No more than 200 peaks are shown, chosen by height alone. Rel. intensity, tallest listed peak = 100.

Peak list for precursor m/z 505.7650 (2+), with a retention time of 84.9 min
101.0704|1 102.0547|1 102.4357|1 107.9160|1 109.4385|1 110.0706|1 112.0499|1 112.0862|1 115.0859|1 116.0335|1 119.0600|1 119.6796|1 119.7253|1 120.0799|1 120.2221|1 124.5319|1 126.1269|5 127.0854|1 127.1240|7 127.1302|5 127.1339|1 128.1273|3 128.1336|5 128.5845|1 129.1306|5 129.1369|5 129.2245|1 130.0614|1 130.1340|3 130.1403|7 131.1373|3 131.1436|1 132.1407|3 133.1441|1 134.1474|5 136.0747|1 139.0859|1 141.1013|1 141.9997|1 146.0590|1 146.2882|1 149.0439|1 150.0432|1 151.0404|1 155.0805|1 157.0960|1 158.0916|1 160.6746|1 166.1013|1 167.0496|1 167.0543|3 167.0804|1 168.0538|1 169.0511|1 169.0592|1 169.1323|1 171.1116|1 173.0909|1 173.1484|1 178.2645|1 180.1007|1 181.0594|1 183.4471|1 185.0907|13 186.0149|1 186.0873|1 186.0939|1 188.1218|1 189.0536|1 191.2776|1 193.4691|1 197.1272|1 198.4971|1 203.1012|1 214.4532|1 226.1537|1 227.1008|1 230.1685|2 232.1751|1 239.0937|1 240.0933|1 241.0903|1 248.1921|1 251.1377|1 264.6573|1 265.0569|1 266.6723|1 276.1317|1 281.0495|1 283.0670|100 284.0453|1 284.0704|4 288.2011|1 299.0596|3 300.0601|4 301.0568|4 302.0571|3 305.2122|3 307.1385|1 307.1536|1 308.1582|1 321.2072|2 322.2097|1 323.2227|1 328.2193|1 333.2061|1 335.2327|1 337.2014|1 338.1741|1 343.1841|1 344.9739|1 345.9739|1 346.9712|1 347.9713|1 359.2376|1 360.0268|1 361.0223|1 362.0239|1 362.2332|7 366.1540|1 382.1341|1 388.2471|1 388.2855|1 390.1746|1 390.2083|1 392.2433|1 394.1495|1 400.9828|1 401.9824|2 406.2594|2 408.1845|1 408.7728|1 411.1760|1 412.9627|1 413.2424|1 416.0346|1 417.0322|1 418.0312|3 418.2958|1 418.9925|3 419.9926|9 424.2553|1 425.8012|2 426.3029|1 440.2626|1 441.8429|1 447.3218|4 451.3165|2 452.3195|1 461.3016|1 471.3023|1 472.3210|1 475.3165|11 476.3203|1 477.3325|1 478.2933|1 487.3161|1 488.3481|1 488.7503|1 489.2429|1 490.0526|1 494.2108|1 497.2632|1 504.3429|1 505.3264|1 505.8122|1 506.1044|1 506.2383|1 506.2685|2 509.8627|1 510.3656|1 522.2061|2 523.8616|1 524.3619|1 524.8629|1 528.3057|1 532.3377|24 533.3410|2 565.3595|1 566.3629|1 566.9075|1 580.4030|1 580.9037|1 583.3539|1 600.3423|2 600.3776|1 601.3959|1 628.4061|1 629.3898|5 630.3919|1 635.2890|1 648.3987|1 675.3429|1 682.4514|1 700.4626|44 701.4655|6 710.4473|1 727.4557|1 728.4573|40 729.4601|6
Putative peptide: (+304.21)-GLGPVPS(+79.97)
Confidence in the match: confident
Could also be: none in contention
Formula: C36[13C]7H73N8[15N]2O15P
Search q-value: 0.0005
Observed mass: 1009.515 Da
Matched peaks:
* 186.0149 = y1
* 283.0670 = y2
* 382.1341 = y3
* 362.2332 = b1
* 475.3165 = b2
* 532.3377 = b3
* 629.3898 = b4
* 728.4573 = b5
* 185.0907 = y2-98
* 265.0569 = y2-18
* 710.4473 = b5-18
* 447.3218 = a2
* 601.3959 = a4
* 700.4626 = a5
* 127.0854 = internal-GP-28
* 155.0805 = internal-GP
* 169.1323 = internal-PV-28
* 171.1116 = internal-LG
* 197.1272 = internal-PV
* 305.2122 = whole tag
* 126.1269 = reporter ion
* 127.1240 = reporter ion
* 127.1302 = reporter ion
* 127.1339 = reporter ion
* 128.1273 = reporter ion
* 128.1336 = reporter ion
* 129.1306 = reporter ion
* 129.1369 = reporter ion
* 130.1340 = reporter ion
* 130.1403 = reporter ion
* 131.1373 = reporter ion
* 131.1436 = reporter ion
* 132.1407 = reporter ion
* 133.1441 = reporter ion
* 134.1474 = reporter ion
* 186.0939 = y2-98 isotope
* 284.0704 = y2 isotope
* 476.3203 = b2 isotope
* 533.3410 = b3 isotope
* 630.3919 = b4 isotope
* 701.4655 = a5 isotope
* 729.4601 = b5 isotope

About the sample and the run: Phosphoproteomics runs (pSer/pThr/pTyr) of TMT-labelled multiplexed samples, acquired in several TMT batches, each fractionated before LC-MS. Sample conditions: fraction: 6. The digest was prepared with trypsin. Fragmentation by HCD.